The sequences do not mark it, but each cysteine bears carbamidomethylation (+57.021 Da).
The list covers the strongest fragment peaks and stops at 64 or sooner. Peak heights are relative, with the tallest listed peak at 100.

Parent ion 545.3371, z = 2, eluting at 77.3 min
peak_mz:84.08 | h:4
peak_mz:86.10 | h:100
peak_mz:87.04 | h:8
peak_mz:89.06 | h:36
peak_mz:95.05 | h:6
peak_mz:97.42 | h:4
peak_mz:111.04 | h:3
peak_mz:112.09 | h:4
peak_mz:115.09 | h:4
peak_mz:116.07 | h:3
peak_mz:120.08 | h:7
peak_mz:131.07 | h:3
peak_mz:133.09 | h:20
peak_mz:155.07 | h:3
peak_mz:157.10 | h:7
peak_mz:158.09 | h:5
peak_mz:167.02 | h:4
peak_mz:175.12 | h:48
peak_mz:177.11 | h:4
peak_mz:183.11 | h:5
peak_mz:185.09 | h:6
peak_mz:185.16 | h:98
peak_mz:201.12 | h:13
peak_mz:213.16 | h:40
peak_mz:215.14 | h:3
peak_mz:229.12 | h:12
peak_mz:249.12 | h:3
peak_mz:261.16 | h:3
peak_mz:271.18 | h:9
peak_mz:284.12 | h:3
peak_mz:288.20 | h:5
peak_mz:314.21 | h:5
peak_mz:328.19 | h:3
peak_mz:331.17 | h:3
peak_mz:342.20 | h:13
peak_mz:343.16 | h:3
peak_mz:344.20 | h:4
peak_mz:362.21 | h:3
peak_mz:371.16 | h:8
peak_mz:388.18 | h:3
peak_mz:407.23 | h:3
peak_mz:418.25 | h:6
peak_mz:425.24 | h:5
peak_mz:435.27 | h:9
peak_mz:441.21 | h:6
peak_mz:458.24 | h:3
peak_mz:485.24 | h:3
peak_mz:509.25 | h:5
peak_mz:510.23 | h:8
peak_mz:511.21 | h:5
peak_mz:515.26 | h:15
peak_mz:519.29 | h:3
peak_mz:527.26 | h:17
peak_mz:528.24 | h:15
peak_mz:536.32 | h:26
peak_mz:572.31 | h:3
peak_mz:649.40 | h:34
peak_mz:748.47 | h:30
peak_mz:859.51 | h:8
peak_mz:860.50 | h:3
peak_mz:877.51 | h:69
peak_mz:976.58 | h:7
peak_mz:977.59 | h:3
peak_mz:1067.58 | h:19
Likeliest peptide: LVEVLTFLR (secure, 99%)
PTMs: none
Elemental formula: C52H88N12O13
Monoisotopic mass: 1088.6594 Da
Error: +0.2 ppm
Explained intensity: 70%
Bond coverage: 8 of 8
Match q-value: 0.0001
Observed mass: 1088.660 Da
Assignments:
86.10	immonium L/I
112.09	immonium R-NH3
120.08	immonium F
158.09	y(1)-NH3
175.12	y(1)
185.16	a(2)
201.12	int. VE-CO
213.16	b(2)
215.14	int. LT
229.12	int. VE
249.12	int. TF
261.16	int. FL
271.18	y(2)-NH3
288.20	y(2)
314.21	a(3)
328.19	int. VEV
342.20	b(3)
344.20	int. LTF-H2O
362.21	int. LTF
418.25	y(3)-NH3
435.27	y(3)
519.29	y(4)-NH3
536.32	y(4)
649.40	y(5)
748.47	y(6)
859.51	y(7)-H2O
860.50	y(7)-NH3
877.51	y(7)
976.58	y(8)

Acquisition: Proteins were digested with trypsin. Instrument: Q Exactive; fragmentation: HCD.